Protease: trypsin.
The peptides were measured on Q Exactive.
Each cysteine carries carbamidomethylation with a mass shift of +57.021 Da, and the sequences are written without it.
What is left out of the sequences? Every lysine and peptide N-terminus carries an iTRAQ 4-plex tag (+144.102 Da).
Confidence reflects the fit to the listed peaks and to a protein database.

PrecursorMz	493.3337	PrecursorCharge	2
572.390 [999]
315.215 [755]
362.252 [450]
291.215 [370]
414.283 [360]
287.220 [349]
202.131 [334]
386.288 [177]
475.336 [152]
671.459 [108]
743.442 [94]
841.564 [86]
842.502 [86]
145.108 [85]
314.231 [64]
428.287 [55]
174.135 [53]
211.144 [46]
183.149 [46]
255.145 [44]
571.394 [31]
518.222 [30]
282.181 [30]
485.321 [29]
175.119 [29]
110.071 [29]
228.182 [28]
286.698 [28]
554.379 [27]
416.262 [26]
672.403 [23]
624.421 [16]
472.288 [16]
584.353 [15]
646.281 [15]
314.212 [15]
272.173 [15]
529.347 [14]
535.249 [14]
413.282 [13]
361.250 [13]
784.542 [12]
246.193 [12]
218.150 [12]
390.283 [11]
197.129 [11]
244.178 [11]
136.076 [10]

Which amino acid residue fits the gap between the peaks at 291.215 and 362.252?
Subtraction gives 71.037, which matches the residue mass of alanine (A) (71.037).

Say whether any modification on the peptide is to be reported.
No, none to report.

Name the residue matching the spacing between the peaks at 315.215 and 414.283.
Difference 99.068, in line with valine (V) (residue mass 99.068).

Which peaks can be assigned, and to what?
291.215: y1 +K, 362.252: y2 +A, 475.336: y3 +L, 572.390: y4 +P, 286.698: y4++, 671.459: y5 +V, 784.542: y6 +I, 202.131: b1 +G, 315.215: b2 +I, 414.283: b3 +V, 624.421: b5 +PL, 554.379: y4-H2O, 174.135: a1, 287.220: a2, 386.288: a3, 183.149: int. PL-CO, 197.129: int. VP, 211.144: int. PL, 282.181: int. PLA, 145.108: whole tag

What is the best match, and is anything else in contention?
GIVPLAK
Posterior probability: 99%

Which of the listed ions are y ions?
y1, y2, y3, y4, y5 and y6.

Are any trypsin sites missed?
No missed sites.